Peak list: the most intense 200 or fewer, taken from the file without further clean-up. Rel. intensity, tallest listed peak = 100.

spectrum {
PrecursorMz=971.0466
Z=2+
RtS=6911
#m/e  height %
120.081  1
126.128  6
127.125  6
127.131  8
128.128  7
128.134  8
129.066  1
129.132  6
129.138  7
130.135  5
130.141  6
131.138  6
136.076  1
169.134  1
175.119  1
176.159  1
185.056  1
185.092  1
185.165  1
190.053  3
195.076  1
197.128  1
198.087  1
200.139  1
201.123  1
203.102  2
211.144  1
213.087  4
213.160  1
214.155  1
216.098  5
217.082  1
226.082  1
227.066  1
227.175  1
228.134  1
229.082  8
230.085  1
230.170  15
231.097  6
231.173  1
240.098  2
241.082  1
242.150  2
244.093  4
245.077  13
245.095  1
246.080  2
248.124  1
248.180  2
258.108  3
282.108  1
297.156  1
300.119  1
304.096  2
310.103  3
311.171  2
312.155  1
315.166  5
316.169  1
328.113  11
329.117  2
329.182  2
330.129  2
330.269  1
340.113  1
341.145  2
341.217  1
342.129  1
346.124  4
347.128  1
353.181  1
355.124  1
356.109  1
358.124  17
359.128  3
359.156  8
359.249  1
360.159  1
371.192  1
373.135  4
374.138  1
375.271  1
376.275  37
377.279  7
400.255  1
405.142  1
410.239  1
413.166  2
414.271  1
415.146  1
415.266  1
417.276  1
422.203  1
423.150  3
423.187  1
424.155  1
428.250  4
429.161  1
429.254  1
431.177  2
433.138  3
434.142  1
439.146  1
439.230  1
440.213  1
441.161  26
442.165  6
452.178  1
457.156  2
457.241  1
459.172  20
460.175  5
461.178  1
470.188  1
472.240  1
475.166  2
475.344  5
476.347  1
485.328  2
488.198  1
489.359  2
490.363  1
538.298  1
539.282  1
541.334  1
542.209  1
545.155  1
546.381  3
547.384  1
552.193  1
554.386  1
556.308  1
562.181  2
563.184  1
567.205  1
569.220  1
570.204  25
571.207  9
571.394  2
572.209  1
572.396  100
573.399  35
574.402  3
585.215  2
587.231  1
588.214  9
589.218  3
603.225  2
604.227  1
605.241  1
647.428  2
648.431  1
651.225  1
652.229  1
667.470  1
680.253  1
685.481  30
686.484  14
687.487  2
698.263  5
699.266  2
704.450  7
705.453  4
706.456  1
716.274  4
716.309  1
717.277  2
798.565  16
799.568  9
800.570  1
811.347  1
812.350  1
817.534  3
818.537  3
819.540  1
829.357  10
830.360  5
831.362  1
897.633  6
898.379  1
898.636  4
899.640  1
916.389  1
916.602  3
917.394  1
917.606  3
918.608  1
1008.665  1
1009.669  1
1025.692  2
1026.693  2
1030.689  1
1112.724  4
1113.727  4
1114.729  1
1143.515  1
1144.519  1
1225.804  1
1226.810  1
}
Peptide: [Acetyl]-ADETEQLSQVILPVK[TMT6plex] (confidence 0.90)
PTMs: acetylation on the N-terminus and a TMT 6/10/11-plex tag on K15 | Molecular formula: C83[13C]4H146N19[15N]O29 | Error: +6.0 ppm | Share of listed intensity explained: 84% | Bond coverage: 13 of 14 | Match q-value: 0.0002 | Source protein: U6 snRNA-associated Sm-like protein LSm3 (LSm3, Q8IGW7) | Residues: 2-16 | Observed mass: 1940.079 Da
Fragment annotation: 572.396 -> y3; 376.275 -> y1; 573.399 -> y3 iso1; 685.481 -> y4; 441.161 -> b4-H2O; 570.204 -> b5-H2O; 459.172 -> b4; 358.124 -> b3; 798.565 -> y5; 230.170 -> intact tag; 686.484 -> y4 iso1; 245.077 -> int(DE); 328.113 -> int(DET-H2O); 829.357 -> b7; 571.207 -> b5-H2O iso1; 588.214 -> b5; 799.568 -> y5 iso1; 127.131 -> reporter; 229.082 -> b2; 359.156 -> int(TEQ); 128.134 -> reporter; 377.279 -> y1 iso1; 128.128 -> reporter; 129.138 -> reporter; 897.633 -> y6; 127.125 -> reporter; 126.128 -> reporter; 442.165 -> b4-H2O iso1; 231.097 -> int(ET); 129.132 -> reporter; 130.141 -> reporter; 131.138 -> reporter; 130.135 -> reporter; 830.360 -> b7 iso1; 216.098 -> int(SQ); 315.166 -> int(SQV); 698.263 -> b6-H2O; 460.175 -> b4 iso1; 475.344 -> y2; 898.636 -> y6 iso1; 346.124 -> int(DET); 716.274 -> b6; 1112.724 -> y8; 1113.727 -> y8 iso1; 213.087 -> int(ET-H2O); 428.250 -> int(LSQV); 574.402 -> y3 iso2; 359.128 -> b3 iso1; 589.218 -> b5 iso1; 258.108 -> int(EQ); 240.098 -> int(EQ-H2O); 329.182 -> int(QLS); 431.177 -> a4; 717.277 -> b6 iso1; 242.150 -> int(QL); 311.171 -> int(QLS-H2O); 1025.692 -> y7; 699.266 -> b6-H2O iso1; 329.117 -> int(DET-H2O) iso1; 687.487 -> y4 iso2; 330.129 -> a3; 341.145 -> int(TEQ-H2O); 246.080 -> int(DE) iso1; 203.102 -> int(ET-CO); 475.166 -> int(DETE); 1026.693 -> y7 iso1; 231.173 -> intact tag iso1; 360.159 -> int(TEQ) iso1; 217.082 -> int(DE-CO); 554.386 -> y3-H2O; 811.347 -> b7-H2O; 476.347 -> y2 iso1; 800.570 -> y5 iso2; 228.134 -> int(QV); 572.209 -> b5-H2O iso2; 1143.515 -> b10; 1144.519 -> b10 iso1; 214.155 -> int(QL-CO); 197.128 -> int(PV); 916.389 -> b8; 213.160 -> int(VI); 169.134 -> int(PV-CO); 457.241 -> int(QLSQ); 1226.810 -> y9 iso1; 899.640 -> y6 iso2; 1225.804 -> y9; 831.362 -> b7 iso2; 341.217 -> int(QVI); 1114.729 -> y8 iso2; 472.240 -> int(TEQL); 1009.669 -> y7-NH3 iso1; 898.379 -> b8-H2O; 340.113 -> b3-H2O; 1008.665 -> y7-NH3; 488.198 -> int(ETEQ); 227.175 -> int(IL); 316.169 -> int(SQV) iso1; 230.085 -> b2 iso1; 347.128 -> int(DET) iso1; 185.165 -> int(VI-CO); 812.350 -> b7-H2O iso1; 429.254 -> int(LSQV) iso1; 200.139 -> int(QV-CO); 667.470 -> y4-H2O; 353.181 -> int(EQL-H2O); 371.192 -> int(EQL); 198.087 -> int(SQ-H2O); 211.144 -> int(LP); 917.394 -> b8 iso1; 359.249 -> y1-NH3; 201.123 -> int(LS); 297.156 -> int(SQV-H2O); 227.066 -> int(DE-H2O); 461.178 -> b4 iso2

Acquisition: The sample is from Drosophila melanogaster. Conditions of this sample: run type: fraction series; strain: w1118; material: thorax (skeletal muscle), male; mixed conditions: age 1 week and 8 weeks; fraction: 12. The enzyme used for digestion was trypsin. Acquisition: HCD on Orbitrap Fusion.